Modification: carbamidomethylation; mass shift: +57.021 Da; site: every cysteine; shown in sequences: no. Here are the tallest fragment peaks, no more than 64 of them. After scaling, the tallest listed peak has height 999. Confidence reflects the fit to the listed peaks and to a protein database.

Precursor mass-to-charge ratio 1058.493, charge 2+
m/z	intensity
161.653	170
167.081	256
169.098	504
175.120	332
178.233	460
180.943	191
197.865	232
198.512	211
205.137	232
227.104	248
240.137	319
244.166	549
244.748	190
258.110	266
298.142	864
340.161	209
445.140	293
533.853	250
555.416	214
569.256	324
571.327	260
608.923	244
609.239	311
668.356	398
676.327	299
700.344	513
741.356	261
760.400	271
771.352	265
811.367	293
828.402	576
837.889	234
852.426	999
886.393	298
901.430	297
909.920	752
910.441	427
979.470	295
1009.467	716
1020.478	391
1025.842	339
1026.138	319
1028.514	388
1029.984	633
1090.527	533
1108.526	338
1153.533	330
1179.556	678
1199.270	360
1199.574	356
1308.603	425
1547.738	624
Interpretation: PAEPSSPAAEAEGASASSTSSPK
Estimated probability: 0.90
Also possible: none
Modifications: none; Molecular formula: C86H138N24O38; Cleavages seen: 8 of 22; Source protein: Myristoylated alanine-rich C-kinase substrate (Marcks, P26645); Position in protein: 108-130; Precursor neutral mass: 2114.971 Da; Specificity: one end was not made by the enzyme; Residues the ladder does not order: P1-A2, P4-S6, P7-A9, G13-S21, P22-K23
Peaks accounted for:
298.142: b3
909.920: y20^2
1179.556: y13
1547.738: y17
244.166: y2
1090.527: y12-H2O
169.098: b2
1308.603: y14
1108.526: y12
569.256: b6
240.137: internal PAA
676.327: y7-NH3
901.430: y20-NH3^2
979.470: y11
258.110: internal AEG

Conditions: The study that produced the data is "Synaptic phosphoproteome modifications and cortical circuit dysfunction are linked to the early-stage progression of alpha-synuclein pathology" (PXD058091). Biological source: Mus musculus. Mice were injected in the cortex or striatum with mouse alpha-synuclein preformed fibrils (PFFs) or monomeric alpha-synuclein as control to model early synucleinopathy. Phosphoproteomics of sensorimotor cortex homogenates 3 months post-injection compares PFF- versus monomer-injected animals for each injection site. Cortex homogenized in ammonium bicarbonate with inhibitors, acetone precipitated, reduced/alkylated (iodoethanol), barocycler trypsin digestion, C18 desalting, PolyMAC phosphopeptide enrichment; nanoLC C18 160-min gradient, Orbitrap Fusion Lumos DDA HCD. Sample conditions: strain: C57; material: sensorimotor cortex homogenate; treatment: alpha-synuclein preformed fibrils; time: 3 months post-injection; extract: phosphopeptide enrichment (PolyMAC). Protease used: trypsin. The measurements used Orbitrap Fusion Lumos as the mass spectrometer and HCD for fragmentation.